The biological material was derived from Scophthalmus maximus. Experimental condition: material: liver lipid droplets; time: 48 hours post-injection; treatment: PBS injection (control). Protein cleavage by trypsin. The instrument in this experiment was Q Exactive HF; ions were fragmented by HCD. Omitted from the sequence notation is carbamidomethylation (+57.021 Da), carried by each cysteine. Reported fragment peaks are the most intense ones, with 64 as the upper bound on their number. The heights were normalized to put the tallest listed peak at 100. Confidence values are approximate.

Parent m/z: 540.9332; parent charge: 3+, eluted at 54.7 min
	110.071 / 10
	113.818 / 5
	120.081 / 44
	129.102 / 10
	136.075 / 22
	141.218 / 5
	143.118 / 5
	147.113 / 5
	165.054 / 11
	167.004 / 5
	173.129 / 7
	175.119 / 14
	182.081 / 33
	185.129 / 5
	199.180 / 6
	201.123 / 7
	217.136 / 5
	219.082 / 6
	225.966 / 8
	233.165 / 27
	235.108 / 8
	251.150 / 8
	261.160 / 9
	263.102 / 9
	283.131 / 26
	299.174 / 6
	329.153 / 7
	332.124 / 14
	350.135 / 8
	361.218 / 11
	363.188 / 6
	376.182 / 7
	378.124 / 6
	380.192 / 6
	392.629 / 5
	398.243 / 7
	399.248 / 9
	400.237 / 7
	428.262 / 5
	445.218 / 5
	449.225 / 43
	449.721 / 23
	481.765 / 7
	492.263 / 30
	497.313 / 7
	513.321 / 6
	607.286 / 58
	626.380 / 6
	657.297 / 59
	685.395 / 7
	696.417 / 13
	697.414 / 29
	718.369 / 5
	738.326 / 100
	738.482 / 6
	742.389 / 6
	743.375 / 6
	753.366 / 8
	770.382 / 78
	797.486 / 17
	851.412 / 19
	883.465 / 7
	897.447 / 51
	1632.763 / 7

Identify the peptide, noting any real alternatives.
IHEYNILMDMVSR
Match probability: 99%
Runners-up: none

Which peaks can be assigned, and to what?
738.33: y6 | 770.38: b6 | 657.30: b5 | 607.29: y5 | 492.26: y4 | 136.08: Imm-Y | 851.41: y7 | 175.12: y1 | 361.22: y3 | 110.07: Imm-H | 251.15: b2 | 329.15: b5++ | 883.47: b7 | 742.39: a6 | 380.19: b3

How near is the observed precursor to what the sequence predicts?
Since the calculated m/z is 540.9339, the error works out to -1.4 ppm.

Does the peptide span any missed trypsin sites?
The peptide contains none.

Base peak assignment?
m/z 738.326: y6, the last 6 residues (MDMVSR), charge 1+.